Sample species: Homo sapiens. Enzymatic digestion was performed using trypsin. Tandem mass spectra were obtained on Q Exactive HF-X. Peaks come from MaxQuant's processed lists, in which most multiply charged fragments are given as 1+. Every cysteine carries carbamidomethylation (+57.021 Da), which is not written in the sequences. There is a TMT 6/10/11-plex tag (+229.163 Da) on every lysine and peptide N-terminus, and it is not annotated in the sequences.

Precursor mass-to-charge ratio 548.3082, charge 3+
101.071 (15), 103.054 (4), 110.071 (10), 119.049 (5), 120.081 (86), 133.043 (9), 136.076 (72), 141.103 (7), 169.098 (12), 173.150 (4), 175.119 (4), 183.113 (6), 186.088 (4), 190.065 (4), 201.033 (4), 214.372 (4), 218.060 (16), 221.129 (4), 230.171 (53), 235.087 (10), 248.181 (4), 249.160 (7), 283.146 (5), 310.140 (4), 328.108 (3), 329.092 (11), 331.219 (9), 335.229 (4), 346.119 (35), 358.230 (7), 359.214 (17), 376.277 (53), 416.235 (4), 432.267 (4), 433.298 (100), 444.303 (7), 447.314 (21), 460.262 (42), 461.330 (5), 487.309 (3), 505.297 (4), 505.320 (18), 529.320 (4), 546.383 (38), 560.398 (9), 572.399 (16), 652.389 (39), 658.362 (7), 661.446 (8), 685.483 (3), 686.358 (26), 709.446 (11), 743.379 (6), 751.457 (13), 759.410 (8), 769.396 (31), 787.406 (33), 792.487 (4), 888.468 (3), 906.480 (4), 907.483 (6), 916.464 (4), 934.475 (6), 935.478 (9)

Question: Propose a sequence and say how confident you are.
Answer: ETPETFYIGK
Probability: 99%

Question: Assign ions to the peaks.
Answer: F immonium at 120.081 | Y immonium at 136.076 | whole tag at 230.171 | a1 at 331.219 | b1 at 359.214 | y1 at 376.277 | a2 at 432.267 | y2 at 433.298 | b2 at 460.262 | a3 at 529.320 | y3 at 546.383 | a4 at 658.362 | b4 at 686.358 | y4 at 709.446 | a5 at 759.410 | b5-18 at 769.396 | b5 at 787.406 | a6 at 906.480 | b6-18 at 916.464 | b6 at 934.475

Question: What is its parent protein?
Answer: Transcription elongation factor SPT6 (SUPT6H, Q7KZ85), residues 1156 to 1165.

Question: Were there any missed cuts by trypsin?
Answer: No missed cleavages.

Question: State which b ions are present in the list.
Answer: b1, b2, b4, b5 and b6.